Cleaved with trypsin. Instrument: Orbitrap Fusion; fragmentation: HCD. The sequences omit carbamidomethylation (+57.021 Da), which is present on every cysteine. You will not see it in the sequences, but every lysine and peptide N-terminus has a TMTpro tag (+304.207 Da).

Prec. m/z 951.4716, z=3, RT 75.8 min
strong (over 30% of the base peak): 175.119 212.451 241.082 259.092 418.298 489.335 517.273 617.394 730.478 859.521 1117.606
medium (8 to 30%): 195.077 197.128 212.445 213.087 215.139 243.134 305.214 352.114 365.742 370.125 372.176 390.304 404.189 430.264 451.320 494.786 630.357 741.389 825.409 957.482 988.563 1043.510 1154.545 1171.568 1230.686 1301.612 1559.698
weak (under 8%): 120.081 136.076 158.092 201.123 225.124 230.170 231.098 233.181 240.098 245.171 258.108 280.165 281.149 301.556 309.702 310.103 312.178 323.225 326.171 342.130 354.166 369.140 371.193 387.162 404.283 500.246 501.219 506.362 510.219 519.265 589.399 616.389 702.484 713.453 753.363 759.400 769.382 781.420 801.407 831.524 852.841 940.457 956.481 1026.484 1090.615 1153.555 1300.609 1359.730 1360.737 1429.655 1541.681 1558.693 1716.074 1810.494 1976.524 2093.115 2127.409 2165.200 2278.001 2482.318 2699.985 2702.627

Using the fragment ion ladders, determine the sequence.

The precursor m/z of 951.4716 at charge 3+ translates to a neutral mass of 2851.393 Da.

y-ion ladder, read starting at the C-terminus, from H2O plus a proton (19.018):
y1 175.119: +156.101 = R
y3 404.189: +229.070 = tentatively D + N, order unknown
y4 517.273: +113.084 = L/I
y5 630.357: +113.084 = L/I
y6 759.400: +129.043 = E
Last y ion to whole peptide (MH+): 2093.00 = an unresolved gap

Start at 1.007 (a proton) and follow the b series from the N-terminus:
b1 418.298: +417.291 = L/I with the terminal +304.21
b2 489.335: +71.037 = A
b3 617.394: +128.059 = Q
b4 730.478: +113.084 = L/I
b5 859.521: +129.043 = E
b6 988.563: +129.042 = E
b7 1117.606: +129.043 = E
b8 1230.686: +113.080 = L/I
b9 1359.730: +129.044 = E

The complement of y 759.400 lies 734.28 from b 1359.730: an unresolved gap

These singly charged ions give only part of the sequence: LAQLEEELE[734.28 Da]ELL[229.070 Da]R. Each L may be isoleucine.

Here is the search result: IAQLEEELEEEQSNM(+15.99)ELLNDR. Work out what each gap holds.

Gap 734.28 -> EEQSNM(+15.99) (734.254)
Gap 229.070 -> ND (229.070)
Calculated mass 2851.372 Da; observed 2851.393 Da.

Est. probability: 0.90
Fragment assignments: y1-17 158.092 | y1 175.119 | internal-LE-28 215.139 | internal-LE-18 225.124 | internal-EE-28 231.098 | internal-EQ-18 240.098 | internal-EE-18 241.082 | internal-LE 243.134 | internal-EQ 258.108 | internal-EE 259.092 | cleaved tag 305.214 | internal-LEE-18 354.166 | internal-QLE 371.193 | internal-LEE 372.176 | y3-17 387.162 | a1 390.304 | y3 404.189 | b1 418.298 | b2 489.335 | y4-17 500.246 | internal-LEEE 501.219 | y4 517.273 | a3 589.399 | b3 617.394 | y5 630.357 | a4 702.484 | b4-17 713.453 | b4 730.478 | y6-18 741.389 | y6 759.400 | a5 831.524 | b5 859.521 | y8-64 956.481 | b6 988.563 | y9-64 1043.510 | b7 1117.606 | y10-64 1171.568 | b8 1230.686 | y11-64 1300.609 | y11-64 M+1 1301.612 | b9 1359.730 | b9 M+1 1360.737 | y12-64 1429.655 | y13-64 1558.693 | y13-64 M+1 1559.698